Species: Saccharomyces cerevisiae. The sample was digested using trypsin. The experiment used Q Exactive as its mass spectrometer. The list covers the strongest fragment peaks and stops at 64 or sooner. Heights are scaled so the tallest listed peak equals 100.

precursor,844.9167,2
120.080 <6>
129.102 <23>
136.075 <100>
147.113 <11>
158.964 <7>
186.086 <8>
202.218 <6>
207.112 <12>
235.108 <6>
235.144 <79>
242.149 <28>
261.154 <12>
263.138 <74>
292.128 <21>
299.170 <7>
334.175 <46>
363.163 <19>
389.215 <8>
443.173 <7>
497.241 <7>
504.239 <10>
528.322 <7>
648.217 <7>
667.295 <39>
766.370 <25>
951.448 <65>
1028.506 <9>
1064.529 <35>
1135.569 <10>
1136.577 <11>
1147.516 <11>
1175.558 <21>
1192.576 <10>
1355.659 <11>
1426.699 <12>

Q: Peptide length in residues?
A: Length: 14 residues.

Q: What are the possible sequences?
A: YVAYQLGQVYDQNK
Confidence: near certain

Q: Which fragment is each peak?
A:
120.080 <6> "unassigned"
129.102 <23> "y1-H2O"
136.075 <100> "Y immonium"
147.113 <11> "y1"
158.964 <7> "unassigned"
186.086 <8> "internal-GQ"
202.218 <6> "unassigned"
207.112 <12> "internal-AY-CO"
235.108 <6> "internal-AY"
235.144 <79> "a2"
242.149 <28> "internal-QL"
261.154 <12> "y2"
263.138 <74> "b2"
292.128 <21> "internal-YQ"
299.170 <7> "internal-QLG"
334.175 <46> "b3"
363.163 <19> "internal-AYQ"
389.215 <8> "y3"
443.173 <7> "unassigned"
497.241 <7> "b4"
504.239 <10> "y4"
528.322 <7> "unassigned"
648.217 <7> "unassigned"
667.295 <39> "y5"
766.370 <25> "y6"
951.448 <65> "y8"
1028.506 <9> "unassigned"
1064.529 <35> "y9"
1135.569 <10> "unassigned"
1136.577 <11> "unassigned"
1147.516 <11> "unassigned"
1175.558 <21> "y10-NH3"
1192.576 <10> "y10"
1355.659 <11> "y11"
1426.699 <12> "y12"